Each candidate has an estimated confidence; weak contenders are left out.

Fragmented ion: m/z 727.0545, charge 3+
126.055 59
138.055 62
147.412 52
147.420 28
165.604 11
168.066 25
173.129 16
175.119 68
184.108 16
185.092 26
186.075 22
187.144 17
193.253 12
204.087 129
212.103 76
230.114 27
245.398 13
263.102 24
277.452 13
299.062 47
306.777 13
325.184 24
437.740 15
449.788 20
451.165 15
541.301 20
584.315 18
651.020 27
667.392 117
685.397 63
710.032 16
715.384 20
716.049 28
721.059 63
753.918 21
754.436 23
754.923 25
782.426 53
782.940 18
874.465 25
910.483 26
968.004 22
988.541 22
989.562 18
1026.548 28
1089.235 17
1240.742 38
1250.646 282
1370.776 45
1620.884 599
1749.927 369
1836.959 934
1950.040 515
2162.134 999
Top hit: QTISEGGHETIEIASRPVVR
Assignment confidence: 90%
Modified residues: none; Monoisotopic mass: 2178.1393 Da; Backbone bonds with an ion: 8 of 19; Protein match: Nesprin-1-like isoform X1 (LOC113497210, A0A7E5VVT2); Protein positions: 11821-11840; Species: Trichoplusia ni; Neutral mass: 2178.142 Da; Order not shown by the fragments: Q1-T2, T10-V19
Fragment annotation:
y1 175.119
b2-H2O 212.103
b2 230.114
b3-H2O 325.184
y12(2+) 685.397
y13(2+) 753.918
y11 1240.742
y15 1620.884
y16 1749.927
y17 1836.959
y18 1950.040

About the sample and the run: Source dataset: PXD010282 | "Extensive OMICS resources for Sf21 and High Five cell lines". The study's record names Spodoptera frugiperda and Trichoplusia ni. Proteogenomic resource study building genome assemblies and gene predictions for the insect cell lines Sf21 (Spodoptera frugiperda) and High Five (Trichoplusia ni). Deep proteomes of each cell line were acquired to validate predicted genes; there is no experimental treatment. Sample details: strain: High Five; material: cells; extract: tryptic peptides, high pH reversed-phase prefractionated; method: MaxQuant Andromeda peak list, HCD FTMS. The peptides result from digestion with trypsin. Multiply charged fragments may be listed at their singly charged m/z, since the data were charge-deconvoluted.